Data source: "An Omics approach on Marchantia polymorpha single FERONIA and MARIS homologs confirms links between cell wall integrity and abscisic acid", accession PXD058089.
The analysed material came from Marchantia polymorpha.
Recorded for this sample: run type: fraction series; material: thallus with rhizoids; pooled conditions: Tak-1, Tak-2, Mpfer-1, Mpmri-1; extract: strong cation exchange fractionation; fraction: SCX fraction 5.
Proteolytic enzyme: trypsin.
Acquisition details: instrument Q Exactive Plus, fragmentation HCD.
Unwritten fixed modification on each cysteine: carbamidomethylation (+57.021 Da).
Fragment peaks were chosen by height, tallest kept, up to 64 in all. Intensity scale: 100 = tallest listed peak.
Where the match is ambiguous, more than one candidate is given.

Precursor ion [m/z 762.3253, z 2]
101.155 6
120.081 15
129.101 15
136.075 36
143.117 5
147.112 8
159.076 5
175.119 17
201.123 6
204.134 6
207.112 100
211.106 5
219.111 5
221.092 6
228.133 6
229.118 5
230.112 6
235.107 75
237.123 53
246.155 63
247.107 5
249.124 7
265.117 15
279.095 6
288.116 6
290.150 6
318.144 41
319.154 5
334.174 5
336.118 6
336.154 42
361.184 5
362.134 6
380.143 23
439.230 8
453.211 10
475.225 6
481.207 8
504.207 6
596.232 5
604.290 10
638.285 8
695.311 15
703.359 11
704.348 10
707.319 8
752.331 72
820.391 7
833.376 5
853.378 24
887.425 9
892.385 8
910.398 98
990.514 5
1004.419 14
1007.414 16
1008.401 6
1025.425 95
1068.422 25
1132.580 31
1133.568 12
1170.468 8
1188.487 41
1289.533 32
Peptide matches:
- SFTYDGTGGYNDAR - 99%
Mods: none | Formula: C65H90N18O25 | Explained intensity: 79% | Backbone bonds with an ion: 12 of 13 | Precursor neutral mass: 1522.636 Da
Fragment annotation:
101.155 6 ?
120.081 15 imm. F
129.101 15 ?
136.075 36 imm. Y
143.117 5 ?
147.112 8 ?
159.076 5 GT internal
175.119 17 y1+
201.123 6 ?
204.134 6 ?
207.112 100 a2+
211.106 5 ?
219.111 5 ?
221.092 6 GY internal
228.133 6 ?
229.118 5 ?
230.112 6 ?
235.107 75 b2+
237.123 53 TY-CO internal
246.155 63 y2+
247.107 5 TY-H2O internal
249.124 7 FT internal
265.117 15 TY internal
279.095 6 YD internal
288.116 6 ?
290.150 6 ?
318.144 41 b3-H2O+
319.154 5 ?
334.174 5 ?
336.118 6 YDG internal
336.154 42 b3+
361.184 5 y3+
362.134 6 TYD-H2O internal
380.143 23 TYD internal
439.230 8 ?
453.211 10 ?
475.225 6 y4+
481.207 8 b4-H2O+
504.207 6 y10-H2O++
596.232 5 b5-H2O+
604.290 10 ?
638.285 8 y5+
695.311 15 y6+
703.359 11 ?
704.348 10 ?
707.319 8 ?
752.331 72 y7+
820.391 7 ?
833.376 5 ?
853.378 24 y8+
887.425 9 ?
892.385 8 y9-H2O+
910.398 98 y9+
990.514 5 ?
1004.419 14 ?
1007.414 16 y10-H2O+
1008.401 6 y10-NH3+
1025.425 95 y10+
1068.422 25 ?
1132.580 31 ?
1133.568 12 ?
1170.468 8 y11-H2O+
1188.487 41 y11+
1289.533 32 y12+